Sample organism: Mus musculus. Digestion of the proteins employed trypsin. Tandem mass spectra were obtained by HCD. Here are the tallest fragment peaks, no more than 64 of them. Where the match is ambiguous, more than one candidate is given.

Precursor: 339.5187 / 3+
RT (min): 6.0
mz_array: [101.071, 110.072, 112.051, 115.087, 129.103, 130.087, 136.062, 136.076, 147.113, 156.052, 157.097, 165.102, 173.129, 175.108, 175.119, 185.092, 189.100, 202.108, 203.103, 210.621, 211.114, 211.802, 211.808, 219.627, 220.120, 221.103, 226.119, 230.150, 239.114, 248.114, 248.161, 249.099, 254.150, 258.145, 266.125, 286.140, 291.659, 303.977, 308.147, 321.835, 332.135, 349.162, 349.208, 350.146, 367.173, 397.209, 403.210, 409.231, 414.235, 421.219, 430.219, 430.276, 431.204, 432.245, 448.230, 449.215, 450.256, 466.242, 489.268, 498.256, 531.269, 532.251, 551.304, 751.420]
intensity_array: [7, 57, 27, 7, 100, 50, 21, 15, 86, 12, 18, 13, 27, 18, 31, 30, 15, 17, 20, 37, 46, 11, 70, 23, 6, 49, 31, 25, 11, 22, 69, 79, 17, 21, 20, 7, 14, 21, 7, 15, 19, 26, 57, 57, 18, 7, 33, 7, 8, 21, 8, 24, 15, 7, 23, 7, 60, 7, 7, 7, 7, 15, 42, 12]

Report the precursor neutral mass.
First m/z − 1.00728, then × 3: 1015.534 Da.

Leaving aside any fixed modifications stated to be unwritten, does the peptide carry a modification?
None to report.

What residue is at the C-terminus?
It is lysine (K).

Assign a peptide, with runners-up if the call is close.
- QHTVTTTTK: almost certain

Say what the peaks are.
- a1, 101.07
- imm(H), 110.07
- y1-H2O, 129.10
- y1-NH3, 130.09
- y1, 147.11
- y3++, 175.11
- internal TT-H2O, 185.09
- internal TT, 203.10
- internal HT-H2O, 221.10
- y2-H2O, 230.15
- internal HT, 239.11
- b2-H2O, 248.11
- y2, 248.16
- b2-NH3, 249.10
- b2, 266.13
- b3-H2O, 349.16
- y3, 349.21
- b3-NH3, 350.15
- b3, 367.17
- y4-H2O, 432.25
- b4-H2O, 448.23
- b4-NH3, 449.22
- y4, 450.26
- b4, 466.24
- y5, 551.30
- y7, 751.42